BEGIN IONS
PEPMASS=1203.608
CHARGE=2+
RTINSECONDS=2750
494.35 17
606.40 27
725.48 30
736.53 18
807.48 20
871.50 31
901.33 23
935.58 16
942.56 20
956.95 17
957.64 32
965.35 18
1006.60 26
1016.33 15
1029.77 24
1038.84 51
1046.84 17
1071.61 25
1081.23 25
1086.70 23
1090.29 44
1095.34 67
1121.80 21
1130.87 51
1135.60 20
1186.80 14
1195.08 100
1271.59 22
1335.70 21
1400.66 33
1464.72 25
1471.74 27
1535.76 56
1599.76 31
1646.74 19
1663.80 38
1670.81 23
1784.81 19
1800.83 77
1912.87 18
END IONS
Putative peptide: VKSYKHQAEEAEAQANQYLAK (secure, 99%)
Molecular formula: C105H164N30O35
Explained intensity: 89%
Source protein: Myosin-15 isoform X1 (MYH15, A0ABM5FX89)
Location: 1875-1895
Protein's organism: Pogona vitticeps
Neutral mass: 2405.201 Da
Order not fixed by the main ion series: V1-K2, E10-A11
Identified fragments:
y4	494.35
b5	606.40
b6-H2O	725.48
y6 or b13^2+	736.53
y7	807.48
b7	871.50
y16^2+	901.33
y8	935.58
b8	942.56
b17^2+	956.95
y17^2+	965.35
y9	1006.60
b18^2+	1038.84
y18^2+	1046.84
b9	1071.61
y19-H2O^2+	1081.23
y19^2+	1090.29
b19^2+	1095.34
b20^2+	1130.87
y10	1135.60
p-H2O^2+	1195.08
b11	1271.59
y12	1335.70
b12	1400.66
y13	1464.72
b13	1471.74
y14	1535.76
b14	1599.76
y15-NH3	1646.74
y15	1663.80
b15	1670.81
b16	1784.81
y16	1800.83
b17	1912.87

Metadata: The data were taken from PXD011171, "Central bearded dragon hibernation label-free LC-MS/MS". Sample source (organism): Pogona vitticeps. Tissue homogenized in RIPA buffer with protease inhibitors, trypsin digestion, nanoLC C18 60 min gradient, Orbitrap Fusion Lumos positive DDA, HCD with ion-trap MS2, label-free quantification, Mascot search. Protease: trypsin. These spectra were measured on Orbitrap Fusion Lumos. Low-resolution MS/MS; allow 0.5 m/z on fragment masses.